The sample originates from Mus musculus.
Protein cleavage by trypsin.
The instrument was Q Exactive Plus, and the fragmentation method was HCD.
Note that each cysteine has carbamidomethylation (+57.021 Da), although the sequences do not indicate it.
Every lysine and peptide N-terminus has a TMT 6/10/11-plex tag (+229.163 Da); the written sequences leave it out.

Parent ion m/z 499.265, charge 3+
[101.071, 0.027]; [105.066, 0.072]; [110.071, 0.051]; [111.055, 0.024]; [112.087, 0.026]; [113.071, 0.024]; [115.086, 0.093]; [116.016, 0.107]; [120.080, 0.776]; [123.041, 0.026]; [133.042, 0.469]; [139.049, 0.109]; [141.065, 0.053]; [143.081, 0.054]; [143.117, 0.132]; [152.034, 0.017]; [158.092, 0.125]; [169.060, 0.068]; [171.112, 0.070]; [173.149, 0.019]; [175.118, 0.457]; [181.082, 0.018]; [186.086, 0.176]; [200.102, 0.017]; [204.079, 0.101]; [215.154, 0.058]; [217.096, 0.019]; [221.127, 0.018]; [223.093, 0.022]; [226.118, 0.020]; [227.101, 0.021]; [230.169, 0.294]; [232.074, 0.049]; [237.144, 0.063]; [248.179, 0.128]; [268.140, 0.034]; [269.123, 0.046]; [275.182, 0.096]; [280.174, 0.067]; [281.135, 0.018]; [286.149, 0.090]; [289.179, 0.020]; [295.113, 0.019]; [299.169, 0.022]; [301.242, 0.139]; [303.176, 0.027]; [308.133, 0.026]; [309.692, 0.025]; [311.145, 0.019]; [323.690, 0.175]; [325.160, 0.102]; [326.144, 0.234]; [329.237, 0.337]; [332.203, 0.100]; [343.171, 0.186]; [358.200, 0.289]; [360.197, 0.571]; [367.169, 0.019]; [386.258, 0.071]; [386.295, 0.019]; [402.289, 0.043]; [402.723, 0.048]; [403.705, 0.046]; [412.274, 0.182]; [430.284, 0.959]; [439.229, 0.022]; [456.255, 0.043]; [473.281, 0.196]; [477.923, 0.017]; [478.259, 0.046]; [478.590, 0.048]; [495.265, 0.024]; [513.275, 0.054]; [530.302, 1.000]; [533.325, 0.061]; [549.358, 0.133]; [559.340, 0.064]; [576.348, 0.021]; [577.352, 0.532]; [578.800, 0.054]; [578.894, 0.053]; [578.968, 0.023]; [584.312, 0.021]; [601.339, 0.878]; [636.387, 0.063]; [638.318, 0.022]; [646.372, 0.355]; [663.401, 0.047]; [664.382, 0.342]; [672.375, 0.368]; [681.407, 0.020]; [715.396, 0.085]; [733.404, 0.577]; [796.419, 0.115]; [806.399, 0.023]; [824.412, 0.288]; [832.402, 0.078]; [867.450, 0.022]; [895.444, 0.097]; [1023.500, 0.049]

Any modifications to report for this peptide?
Modifications to report: none.

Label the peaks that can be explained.
y1 +R = 175.118, y2 +Q = 303.176, y3 +G = 360.197, y4 +L = 473.281, y4++ = 237.144, y5 +G = 530.302, y6 +A = 601.339, y7 +A = 672.375, y8 +C = 832.402, b1 +V = 329.237, b2 +T = 430.284, b3 +F = 577.352, b4 +S = 664.382, b5 +C = 824.412, b6 +A = 895.444, b8 +AG = 1023.500, y1-NH3 = 158.092, y2-NH3 = 286.149, y3-NH3 = 343.171, y4-NH3 = 456.255, y5-NH3 = 513.275, y6-NH3 = 584.312, b2-H2O = 412.274, b3-H2O = 559.340, b4-H2O = 646.372, b5-H2O = 806.399, a1 = 301.242, a2 = 402.289, a3 = 549.358, a4 = 636.387, a5 = 796.419, a6 = 867.450, int AA-CO = 115.086, int AA = 143.081, int GL-CO = 143.117, int GL = 171.112, int GQ = 186.086, int AAG = 200.102, int CA-CO = 204.079, int CA = 232.074, int LGQ = 299.169, immonium Q = 101.071, immonium R-NH3 = 112.087, immonium F = 120.080, immonium C(cam) = 133.042, intact tag = 230.169

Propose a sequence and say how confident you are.
VTFSCAAGLGQR
Assignment confidence: 0.99